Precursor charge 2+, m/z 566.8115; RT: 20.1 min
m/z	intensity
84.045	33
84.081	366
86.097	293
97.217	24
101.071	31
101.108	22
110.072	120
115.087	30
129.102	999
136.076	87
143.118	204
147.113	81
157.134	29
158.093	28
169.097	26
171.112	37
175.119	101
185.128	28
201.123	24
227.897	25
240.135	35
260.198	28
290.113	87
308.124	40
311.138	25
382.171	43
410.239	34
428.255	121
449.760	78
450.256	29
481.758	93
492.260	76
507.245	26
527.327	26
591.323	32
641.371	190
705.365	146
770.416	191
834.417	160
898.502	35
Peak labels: 175.119 y1, 492.260 y4, 591.323 y5, 705.365 y6, 834.417 y7, 481.758 y8 2+, 171.112 b2, 428.255 b4, 641.371 b6, 158.093 y1-NH3, 527.327 y5-CH4SO, 770.416 y7-CH4SO, 449.760 y8-CH4SO 2+, 410.239 b4-H2O, 143.118 a2, 84.045 imm(E-H2O), 84.081 imm(K-NH3), 86.097 imm(L/I), 101.108 imm(K)
Matches:
1. GLKENVIM[Oxidation]GR | secure
PTMs: oxidation on M8; Molecular formula: C47H85N15O15S; Calculated mass: 1131.6070 Da; Intensity explained: 55%; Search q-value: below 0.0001; Protein: DNA-directed RNA polymerase subunit beta' (rpoC, Q1D7U2); Species: Myxococcus xanthus; Order not shown by the fragments: G1-L2, I7-G9

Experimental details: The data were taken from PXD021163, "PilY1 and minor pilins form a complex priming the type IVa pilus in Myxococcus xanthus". Sample source (organism): Myxococcus xanthus DK 1622. Recorded for this sample: strain: DK1622 derivative. Protein cleavage by trypsin. The mass spectrometer used for acquisition was Q Exactive.